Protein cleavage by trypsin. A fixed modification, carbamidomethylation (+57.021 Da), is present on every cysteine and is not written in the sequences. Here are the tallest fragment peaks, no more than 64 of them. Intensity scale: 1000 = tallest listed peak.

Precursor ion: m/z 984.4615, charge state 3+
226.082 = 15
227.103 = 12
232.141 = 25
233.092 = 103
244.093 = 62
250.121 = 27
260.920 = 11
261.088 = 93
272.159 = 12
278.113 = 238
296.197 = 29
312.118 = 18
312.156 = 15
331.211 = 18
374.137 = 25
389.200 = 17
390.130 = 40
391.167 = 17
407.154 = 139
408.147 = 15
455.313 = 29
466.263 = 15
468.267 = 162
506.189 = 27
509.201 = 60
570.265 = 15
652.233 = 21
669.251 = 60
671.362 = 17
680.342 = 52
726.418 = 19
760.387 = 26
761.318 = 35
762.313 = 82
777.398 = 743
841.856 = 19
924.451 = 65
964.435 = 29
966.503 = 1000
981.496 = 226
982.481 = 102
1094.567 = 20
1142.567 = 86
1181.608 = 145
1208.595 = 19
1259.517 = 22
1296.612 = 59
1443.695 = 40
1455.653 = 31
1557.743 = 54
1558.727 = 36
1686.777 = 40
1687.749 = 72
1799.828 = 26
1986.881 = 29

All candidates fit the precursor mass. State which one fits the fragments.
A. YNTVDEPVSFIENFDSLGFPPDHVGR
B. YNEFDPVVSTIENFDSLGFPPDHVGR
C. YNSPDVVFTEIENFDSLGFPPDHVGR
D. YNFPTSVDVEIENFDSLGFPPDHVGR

Best fit: B
Matching the b and y ions to the spectrum gives 15 for A, 18 for B, 15 for C and 15 for D.

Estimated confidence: high
Labelled peaks: 777.398 is y7, 278.113 is b2, 981.496 is y9, 468.267 is y4, 1181.608 is y11, 407.154 is b3, 261.088 is b2-NH3, 924.451 is y8, 244.093 is internal NE, 669.251 is b5, 1296.612 is y12, 1557.743 is y14, 680.342 is y6, 1443.695 is y13, 390.130 is b3-NH3, 1686.777 is y15, 964.435 is b8, 296.197 is internal PVV, 250.121 is a2, 506.189 is internal NEFD, 232.141 is y2, 652.233 is b5-NH3, 1094.567 is y10, 331.211 is y3, 389.200 is y7++, 226.082 is internal NE-H2O, 312.156 is internal DPV